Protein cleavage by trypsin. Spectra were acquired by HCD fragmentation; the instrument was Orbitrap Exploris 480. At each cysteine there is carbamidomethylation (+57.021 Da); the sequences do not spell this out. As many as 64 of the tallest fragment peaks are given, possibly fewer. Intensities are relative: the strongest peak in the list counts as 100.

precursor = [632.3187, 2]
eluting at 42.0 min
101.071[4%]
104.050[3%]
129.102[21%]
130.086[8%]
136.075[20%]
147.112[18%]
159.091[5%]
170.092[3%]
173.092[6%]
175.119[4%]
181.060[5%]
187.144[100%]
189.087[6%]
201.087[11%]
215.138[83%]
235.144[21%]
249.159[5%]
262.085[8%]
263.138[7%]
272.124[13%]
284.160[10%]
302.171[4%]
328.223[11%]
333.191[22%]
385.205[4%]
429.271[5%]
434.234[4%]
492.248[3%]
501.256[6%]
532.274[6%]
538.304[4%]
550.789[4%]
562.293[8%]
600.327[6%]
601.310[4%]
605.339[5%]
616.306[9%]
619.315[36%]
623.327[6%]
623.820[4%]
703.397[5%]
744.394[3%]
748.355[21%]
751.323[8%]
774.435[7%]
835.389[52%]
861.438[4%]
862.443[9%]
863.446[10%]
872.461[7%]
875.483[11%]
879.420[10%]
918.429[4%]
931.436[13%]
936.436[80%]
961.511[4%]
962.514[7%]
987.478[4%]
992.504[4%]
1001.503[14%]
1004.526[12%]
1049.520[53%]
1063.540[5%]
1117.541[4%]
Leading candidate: AEALKDSTDWK
How sure: 90%
Alternatives: none close
PTMs: none; Molecular formula: C55H86N14O20; Monoisotopic mass: 1262.6143 Da; Backbone bonds with an ion: 6 of 10; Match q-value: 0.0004; Stretches of unproven order: A1-E2, D6-D9
Matched peaks: 129.102 is y1-H2O; 130.086 is y1-NH3; 147.112 is y1; 159.091 is W immonium; 173.092 is a2; 201.087 is b2; 272.124 is b3; 333.191 is y2; 385.205 is b4; 532.274 is y9^2; 751.323 is y6; 879.420 is y7; 931.436 is b9; 992.504 is y8; 1063.540 is y9
Probable second peptide in the scan: NM[Oxidation]ETATDVAAVK (2+), giving 262.085 is b2; 703.397 is y7; 774.435 is y8; 875.483 is y9; 1004.526 is y10